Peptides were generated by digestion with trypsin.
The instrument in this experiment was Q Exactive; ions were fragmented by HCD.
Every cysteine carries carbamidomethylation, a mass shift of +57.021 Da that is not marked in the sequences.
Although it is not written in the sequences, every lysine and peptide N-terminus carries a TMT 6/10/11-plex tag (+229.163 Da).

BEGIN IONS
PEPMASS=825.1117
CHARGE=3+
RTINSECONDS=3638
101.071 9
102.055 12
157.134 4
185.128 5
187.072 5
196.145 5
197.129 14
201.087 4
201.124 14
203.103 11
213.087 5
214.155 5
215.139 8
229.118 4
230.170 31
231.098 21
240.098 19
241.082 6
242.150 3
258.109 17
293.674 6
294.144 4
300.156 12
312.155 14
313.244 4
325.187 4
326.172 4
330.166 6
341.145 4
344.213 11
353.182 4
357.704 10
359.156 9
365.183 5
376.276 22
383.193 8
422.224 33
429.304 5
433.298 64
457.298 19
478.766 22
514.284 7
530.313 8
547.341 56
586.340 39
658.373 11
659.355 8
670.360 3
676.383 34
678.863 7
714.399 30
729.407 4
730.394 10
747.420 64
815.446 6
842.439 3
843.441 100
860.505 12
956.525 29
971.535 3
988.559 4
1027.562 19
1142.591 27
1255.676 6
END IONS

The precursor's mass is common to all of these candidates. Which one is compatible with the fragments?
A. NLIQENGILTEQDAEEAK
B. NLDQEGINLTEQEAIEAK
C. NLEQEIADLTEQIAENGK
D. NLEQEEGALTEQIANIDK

Candidate C. b and y ions that find a matching peak: 3 for A, 3 for B, 16 for C and 6 for D.

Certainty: confident, 99%
Ions assigned: [(376.28, "y1"), (433.30, "y2"), (547.34, "y3"), (676.38, "y4"), (747.42, "y5"), (860.51, "y6"), (988.56, "y7"), (344.21, "b1"), (457.30, "b2"), (586.34, "b3"), (714.40, "b4"), (843.44, "b5"), (956.53, "b6"), (1027.56, "b7"), (1142.59, "b8"), (1255.68, "b9"), (530.31, "y3-NH3"), (658.37, "y4-H2O"), (659.36, "y4-NH3"), (729.41, "y5-H2O"), (730.39, "y5-NH3"), (971.54, "y7-NH3"), (429.30, "a2"), (815.45, "a5"), (157.13, "internal IA-CO"), (185.13, "internal IA"), (187.07, "internal AD"), (197.13, "internal LT-H2O"), (201.09, "internal AE"), (201.12, "internal DL-CO"), (203.10, "internal TE-CO"), (213.09, "internal TE-H2O"), (214.16, "internal QI-CO"), (215.14, "internal LT"), (229.12, "internal DL"), (231.10, "internal TE"), (240.10, "internal EQ-H2O"), (242.15, "internal QI"), (258.11, "internal EQ"), (300.16, "internal IAD"), (312.16, "internal DLT-H2O"), (330.17, "internal DLT"), (341.15, "internal TEQ-H2O"), (359.16, "internal TEQ"), (101.07, "imm(Q)"), (102.06, "imm(E)"), (230.17, "tag ion")]